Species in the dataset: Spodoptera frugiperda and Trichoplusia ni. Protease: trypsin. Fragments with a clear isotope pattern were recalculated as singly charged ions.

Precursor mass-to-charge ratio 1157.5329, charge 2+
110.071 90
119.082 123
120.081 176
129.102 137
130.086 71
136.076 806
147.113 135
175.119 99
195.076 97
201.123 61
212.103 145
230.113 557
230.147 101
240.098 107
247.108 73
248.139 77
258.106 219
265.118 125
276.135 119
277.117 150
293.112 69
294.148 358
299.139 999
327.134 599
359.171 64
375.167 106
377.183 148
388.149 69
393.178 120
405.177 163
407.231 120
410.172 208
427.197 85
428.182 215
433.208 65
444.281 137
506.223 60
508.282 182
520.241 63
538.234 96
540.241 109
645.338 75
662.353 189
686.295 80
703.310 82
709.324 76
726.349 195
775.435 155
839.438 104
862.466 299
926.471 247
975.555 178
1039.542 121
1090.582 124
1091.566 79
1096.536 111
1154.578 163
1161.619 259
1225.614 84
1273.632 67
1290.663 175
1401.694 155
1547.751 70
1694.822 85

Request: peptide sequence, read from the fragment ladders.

Given a precursor m/z of 1157.5329 and a charge of 2+, the neutral mass equals 2313.051 Da.

In the y series, reading runs from the C-terminus and begins at water plus a proton (19.018):
y1 147.113: +128.095 = K
y2 294.148: +147.035 = M(+15.99)
y3 407.231: +113.083 = L/I
y4 508.282: +101.051 = T
y? 726.349: +218.067 = a gap consistent with A + M(+15.99), or M + S
y? 839.438: +113.089 = L/I
y? 926.471: +87.033 = S
y? 1039.542: +113.071 = L/I
y? 1154.578: +115.036 = D
y? 1225.614: +71.036 = A
Whole peptide (MH+) minus the last y ion: 1088.44 = residues left unassigned

The b ladder begins at 1.007 (a proton) and is read from the N-terminus:
b2 327.134: +326.127 = a gap consistent with Y + Y
b3 428.182: +101.048 = T
b5 703.310: +275.128 = a gap consistent with F + Q, or K + M(+15.99)

Between the cleavages of b 703.310 and y 1225.614, by the precursor mass: 386.14 = residues left unassigned

These singly charged ions give only part of the sequence: <gap 326.127>T<gap 275.128><gap 386.14>ADLSL<gap 218.067>TLM(ox)K. Any L could be I.

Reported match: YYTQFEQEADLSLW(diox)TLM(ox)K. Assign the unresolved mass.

YY accounts for the 326.127 gap (calc. 326.127).
QF accounts for the 275.128 gap (calc. 275.127).
EQE accounts for the 386.14 gap (calc. 386.144).
W(diox) accounts for the 218.067 gap (calc. 218.069).
Its calculated mass is 2313.051 Da, and the precursor gives 2313.051.

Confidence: 90%
Assigned peaks:
a2 299.139
Y immonium 136.076
b2 327.134
TQ internal 230.113
y2 294.148
y7-CH4SO 862.466
y10-CH4SO 1161.619
y7 926.471
b3 428.182
b3-H2O 410.172
y5 726.349
y5-CH4SO 662.353
y4 508.282
y8-CH4SO 975.555
F immonium 120.081
y11-CH4SO 1290.663
y9 1154.578
QFE internal 405.177
y6-CH4SO 775.435
FE internal 277.117
TQF internal 377.183
TQ-H2O internal 212.103
y1-H2O 129.102
y4-CH4SO 444.281
y1 147.113
YT internal 265.118
y9-CH4SO 1090.582
y8 1039.542
YTQ internal 393.178
y3 407.231
QF internal 276.135
YTQ-H2O internal 375.167
y6 839.438
b4-H2O 538.234
y14-CH4SO 1694.822
y10 1225.614
b5 703.310
QF-CO internal 248.139
y5-NH3 709.324
YT-H2O internal 247.108
y1-NH3 130.086
y13-CH4SO 1547.751
LW(diox)T internal 433.208
TQF-H2O internal 359.171
SLW(diox)T internal 520.241
LS internal 201.123
TQFE internal 506.223